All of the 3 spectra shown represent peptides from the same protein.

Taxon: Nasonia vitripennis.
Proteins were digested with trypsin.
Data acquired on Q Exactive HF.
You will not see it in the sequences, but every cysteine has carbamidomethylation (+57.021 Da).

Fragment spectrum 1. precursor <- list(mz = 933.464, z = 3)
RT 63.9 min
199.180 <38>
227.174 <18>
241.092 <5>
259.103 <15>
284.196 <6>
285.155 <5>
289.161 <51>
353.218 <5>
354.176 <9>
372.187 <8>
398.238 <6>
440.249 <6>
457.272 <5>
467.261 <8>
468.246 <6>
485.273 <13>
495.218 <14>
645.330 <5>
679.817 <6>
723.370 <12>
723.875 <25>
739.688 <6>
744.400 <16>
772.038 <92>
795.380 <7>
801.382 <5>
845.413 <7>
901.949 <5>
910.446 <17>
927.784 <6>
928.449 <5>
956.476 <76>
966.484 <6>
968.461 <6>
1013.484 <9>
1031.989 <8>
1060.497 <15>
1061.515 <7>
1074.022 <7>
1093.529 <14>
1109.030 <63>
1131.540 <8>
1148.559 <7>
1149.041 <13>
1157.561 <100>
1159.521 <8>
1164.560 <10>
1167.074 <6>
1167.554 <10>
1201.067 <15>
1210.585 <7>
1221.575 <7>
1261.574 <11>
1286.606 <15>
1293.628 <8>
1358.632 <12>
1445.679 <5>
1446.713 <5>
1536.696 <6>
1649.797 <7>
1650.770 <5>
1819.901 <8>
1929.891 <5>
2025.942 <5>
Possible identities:
#1 LIGNSPPGGADGILNEEAHPDVQLDNR | 0.99
Peak assignments:
199.180 <38> "a(2)"
227.174 <18> "b(2)"
241.092 <5> "internal GNS-H2O"
259.103 <15> "internal GNS"
284.196 <6> "b(3)"
285.155 <5> "internal IGN"
289.161 <51> "y(2)"
353.218 <5> "?"
354.176 <9> "?"
372.187 <8> "internal IGNS"
398.238 <6> "b(4)"
440.249 <6> "?"
457.272 <5> "a(5)"
467.261 <8> "b(5)-H2O"
468.246 <6> "b(5)-NH3"
485.273 <13> "b(5)"
495.218 <14> "internal PPGGAD"
645.330 <5> "y(5)"
679.817 <6> "?"
723.370 <12> "?"
723.875 <25> "?"
739.688 <6> "?"
744.400 <16> "y(6)"
772.038 <92> "?"
795.380 <7> "?"
801.382 <5> "?"
845.413 <7> "?"
901.949 <5> "y(16)-NH3^2+"
910.446 <17> "y(16)^2+"
927.784 <6> "parent-NH3^3+"
928.449 <5> "?"
956.476 <76> "y(8)"
966.484 <6> "?"
968.461 <6> "?"
1013.484 <9> "?"
1031.989 <8> "y(19)^2+"
1060.497 <15> "y(20)^2+"
1061.515 <7> "?"
1074.022 <7> "?"
1093.529 <14> "y(9)"
1109.030 <63> "y(21)^2+"
1131.540 <8> "?"
1148.559 <7> "y(22)-H2O^2+"
1149.041 <13> "y(22)-NH3^2+"
1157.561 <100> "y(22)^2+"
1159.521 <8> "?"
1164.560 <10> "y(10)"
1167.074 <6> "?"
1167.554 <10> "?"
1201.067 <15> "y(23)^2+"
1210.585 <7> "?"
1221.575 <7> "?"
1261.574 <11> "?"
1286.606 <15> "y(25)^2+"
1293.628 <8> "y(11)"
1358.632 <12> "?"
1445.679 <5> "?"
1446.713 <5> "?"
1536.696 <6> "y(13)"
1649.797 <7> "y(14)"
1650.770 <5> "?"
1819.901 <8> "y(16)"
1929.891 <5> "?"
2025.942 <5> "?"

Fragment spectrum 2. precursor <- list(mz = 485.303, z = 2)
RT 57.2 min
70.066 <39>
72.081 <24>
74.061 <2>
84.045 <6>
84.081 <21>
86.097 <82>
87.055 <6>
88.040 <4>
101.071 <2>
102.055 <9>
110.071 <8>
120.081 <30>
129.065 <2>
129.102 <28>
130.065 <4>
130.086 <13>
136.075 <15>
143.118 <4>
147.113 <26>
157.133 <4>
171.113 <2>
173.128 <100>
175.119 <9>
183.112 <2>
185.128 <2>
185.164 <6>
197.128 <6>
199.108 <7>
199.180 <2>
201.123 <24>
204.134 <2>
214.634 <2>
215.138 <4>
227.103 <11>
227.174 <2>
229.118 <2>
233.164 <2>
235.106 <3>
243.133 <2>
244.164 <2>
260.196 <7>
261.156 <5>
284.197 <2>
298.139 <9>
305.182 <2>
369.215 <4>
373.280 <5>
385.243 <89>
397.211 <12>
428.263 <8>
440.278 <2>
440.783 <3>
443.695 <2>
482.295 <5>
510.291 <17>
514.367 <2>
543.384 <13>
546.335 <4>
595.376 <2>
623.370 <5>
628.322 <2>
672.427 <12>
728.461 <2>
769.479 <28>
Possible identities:
#1 SLPEAVLIK | 0.99
Peak assignments:
70.066 <39> "imm P"
72.081 <24> "imm V"
74.061 <2> "?"
84.045 <6> "imm E-H2O"
84.081 <21> "imm K-NH3"
86.097 <82> "imm L/I"
87.055 <6> "?"
88.040 <4> "?"
101.071 <2> "?"
102.055 <9> "imm E"
110.071 <8> "?"
120.081 <30> "?"
129.065 <2> "?"
129.102 <28> "y(1)-H2O"
130.065 <4> "?"
130.086 <13> "y(1)-NH3"
136.075 <15> "?"
143.118 <4> "internal AV-CO"
147.113 <26> "y(1)"
157.133 <4> "?"
171.113 <2> "internal AV"
173.128 <100> "a(2)"
175.119 <9> "?"
183.112 <2> "b(2)-H2O"
185.128 <2> "?"
185.164 <6> "?"
197.128 <6> "?"
199.108 <7> "internal PE-CO"
199.180 <2> "internal LI-CO"
201.123 <24> "b(2)"
204.134 <2> "?"
214.634 <2> "?"
215.138 <4> "?"
227.103 <11> "internal PE"
227.174 <2> "internal LI"
229.118 <2> "?"
233.164 <2> "?"
235.106 <3> "?"
243.133 <2> "?"
244.164 <2> "?"
260.196 <7> "y(2)"
261.156 <5> "?"
284.197 <2> "internal AVL"
298.139 <9> "internal PEA"
305.182 <2> "?"
369.215 <4> "?"
373.280 <5> "y(3)"
385.243 <89> "y(7)^2+"
397.211 <12> "?"
428.263 <8> "?"
440.278 <2> "?"
440.783 <3> "?"
443.695 <2> "?"
482.295 <5> "?"
510.291 <17> "internal PEAVL"
514.367 <2> "?"
543.384 <13> "y(5)"
546.335 <4> "?"
595.376 <2> "?"
623.370 <5> "internal PEAVLI"
628.322 <2> "?"
672.427 <12> "y(6)"
728.461 <2> "?"
769.479 <28> "y(7)"

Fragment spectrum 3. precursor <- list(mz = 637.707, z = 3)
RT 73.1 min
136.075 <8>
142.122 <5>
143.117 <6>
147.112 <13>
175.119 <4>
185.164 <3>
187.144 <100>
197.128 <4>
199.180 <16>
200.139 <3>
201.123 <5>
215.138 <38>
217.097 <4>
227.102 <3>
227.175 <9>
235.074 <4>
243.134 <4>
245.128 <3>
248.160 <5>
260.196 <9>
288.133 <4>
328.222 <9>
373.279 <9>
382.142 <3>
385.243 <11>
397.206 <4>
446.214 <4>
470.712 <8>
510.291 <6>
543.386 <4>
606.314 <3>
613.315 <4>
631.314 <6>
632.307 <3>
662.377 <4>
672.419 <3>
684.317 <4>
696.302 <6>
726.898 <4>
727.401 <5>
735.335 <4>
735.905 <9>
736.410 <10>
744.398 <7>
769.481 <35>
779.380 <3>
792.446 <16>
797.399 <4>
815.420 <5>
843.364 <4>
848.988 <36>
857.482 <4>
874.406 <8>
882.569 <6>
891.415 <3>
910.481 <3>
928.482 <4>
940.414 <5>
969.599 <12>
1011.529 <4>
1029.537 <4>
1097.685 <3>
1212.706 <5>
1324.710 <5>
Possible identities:
#1 TIIIEEDKSLPEAVLIK | 0.99
Peak assignments:
136.075 <8> "?"
142.122 <5> "?"
143.117 <6> "?"
147.112 <13> "y(1)"
175.119 <4> "?"
185.164 <3> "?"
187.144 <100> "y(3)^2+"
197.128 <4> "b(2)-H2O"
199.180 <16> "internal II-CO"
200.139 <3> "?"
201.123 <5> "internal SL"
215.138 <38> "b(2)"
217.097 <4> "?"
227.102 <3> "internal PE"
227.175 <9> "internal II"
235.074 <4> "?"
243.134 <4> "internal IE"
245.128 <3> "?"
248.160 <5> "?"
260.196 <9> "y(2)"
288.133 <4> "?"
328.222 <9> "b(3)"
373.279 <9> "y(3)"
382.142 <3> "?"
385.243 <11> "y(7)^2+"
397.206 <4> "internal PEAV"
446.214 <4> "?"
470.712 <8> "?"
510.291 <6> "internal PEAVL"
543.386 <4> "y(5)"
606.314 <3> "?"
613.315 <4> "?"
631.314 <6> "?"
632.307 <3> "?"
662.377 <4> "y(12)-H2O^2+"
672.419 <3> "?"
684.317 <4> "?"
696.302 <6> "?"
726.898 <4> "y(13)-H2O^2+"
727.401 <5> "y(13)-H2O^2+ M+1"
735.335 <4> "?"
735.905 <9> "y(13)^2+"
736.410 <10> "y(13)^2+ M+1"
744.398 <7> "?"
769.481 <35> "y(7)"
779.380 <3> "?"
792.446 <16> "y(14)^2+"
797.399 <4> "?"
815.420 <5> "?"
843.364 <4> "?"
848.988 <36> "y(15)^2+"
857.482 <4> "?"
874.406 <8> "?"
882.569 <6> "y(8)"
891.415 <3> "?"
910.481 <3> "?"
928.482 <4> "?"
940.414 <5> "?"
969.599 <12> "y(9)"
1011.529 <4> "b(9)-H2O"
1029.537 <4> "b(9)"
1097.685 <3> "y(10)"
1212.706 <5> "y(11)"
1324.710 <5> "?"

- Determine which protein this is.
  Asparagine--tRNA ligase, cytoplasmic (100117945, A0A7M7Q0Y8).

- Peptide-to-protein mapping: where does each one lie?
  TIIIEEDKSLPEAVLIK (107-123), SLPEAVLIK (115-123), LIGNSPPGGADGILNEEAHPDVQLDNR (214-240).

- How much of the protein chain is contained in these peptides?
  44 of 555 residues, which is 8%.